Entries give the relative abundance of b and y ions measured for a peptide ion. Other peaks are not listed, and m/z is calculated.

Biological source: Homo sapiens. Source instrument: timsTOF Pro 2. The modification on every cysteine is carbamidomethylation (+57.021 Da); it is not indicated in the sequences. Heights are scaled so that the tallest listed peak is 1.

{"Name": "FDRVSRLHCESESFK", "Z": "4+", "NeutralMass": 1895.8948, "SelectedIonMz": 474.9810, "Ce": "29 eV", "mz_array": [263.103,294.181,299.148,381.206,381.213,419.204,437.748,443.684,506.278,510.256,518.272,586.293,597.288,605.304,650.814,690.322,694.330,726.330,758.852,761.405,802.368,874.489,875.420,886.361], "intensity_array": [0.236,0.618,0.170,0.646,0.435,0.466,0.165,0.200,1.000,0.419,0.133,0.277,0.448,0.169,0.212,0.174,0.453,0.212,0.271,0.081,0.180,0.215,0.122,0.309], "assignment": ["b2","y2","y5 2+","b6 2+","y3","b3","b7 2+","y7 2+","b8 2+","y4","b4","b9 2+","y5","b5","b10 2+","y11 2+","b11 2+","y6","b12 2+","b6","b13 2+","b7","y14 2+","y7"]}

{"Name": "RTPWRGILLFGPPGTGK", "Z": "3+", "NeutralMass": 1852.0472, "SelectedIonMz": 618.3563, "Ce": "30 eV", "mz_array": [204.134,258.156,305.182,349.198,362.203,380.703,459.256,547.335,556.309,613.330,620.869,649.380,697.906,746.433,760.399,774.944,825.467,848.980,853.978,873.483,1156.672], "intensity_array": [0.491,0.341,0.396,0.425,0.300,0.282,0.333,0.597,0.183,0.194,0.399,1.000,0.264,0.293,0.092,0.531,0.348,0.319,0.491,0.333,0.278], "assignment": ["y2","b2","y3","b5 2+","y4","y8 2+","y5","b9 2+","y6","y7","b10 2+","b11 2+","b12 2+","b13 2+","y8","b14 2+","b15 2+","y16 2+","b16 2+","y9","y12"]}

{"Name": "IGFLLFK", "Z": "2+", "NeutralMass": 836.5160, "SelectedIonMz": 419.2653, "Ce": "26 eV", "mz_array": [294.181,318.181,407.265,520.349,667.418,724.439], "intensity_array": [0.477,0.427,0.111,0.134,0.257,1.000], "assignment": ["y2","b3","y3","y4","y5","y6"]}